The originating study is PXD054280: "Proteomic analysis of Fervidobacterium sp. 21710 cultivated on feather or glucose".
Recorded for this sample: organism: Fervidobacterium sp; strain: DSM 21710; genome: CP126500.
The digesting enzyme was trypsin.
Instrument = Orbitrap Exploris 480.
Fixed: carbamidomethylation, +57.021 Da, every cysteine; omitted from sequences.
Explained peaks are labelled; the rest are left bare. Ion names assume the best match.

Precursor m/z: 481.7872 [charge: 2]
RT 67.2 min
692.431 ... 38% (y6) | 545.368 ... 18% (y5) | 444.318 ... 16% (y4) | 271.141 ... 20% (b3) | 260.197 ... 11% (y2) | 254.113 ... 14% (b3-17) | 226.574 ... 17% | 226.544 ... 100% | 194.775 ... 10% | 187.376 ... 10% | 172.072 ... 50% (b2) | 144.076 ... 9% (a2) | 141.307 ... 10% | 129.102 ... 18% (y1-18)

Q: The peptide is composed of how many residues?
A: The peptide is 9 residues long.

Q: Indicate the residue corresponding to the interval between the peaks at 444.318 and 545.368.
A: Observed difference: 101.050. Matching residue: threonine (T). Residue mass: 101.048.

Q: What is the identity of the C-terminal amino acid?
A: Residue: lysine (K).

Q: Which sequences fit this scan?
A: NGVFTLALK
Est. probability: 99%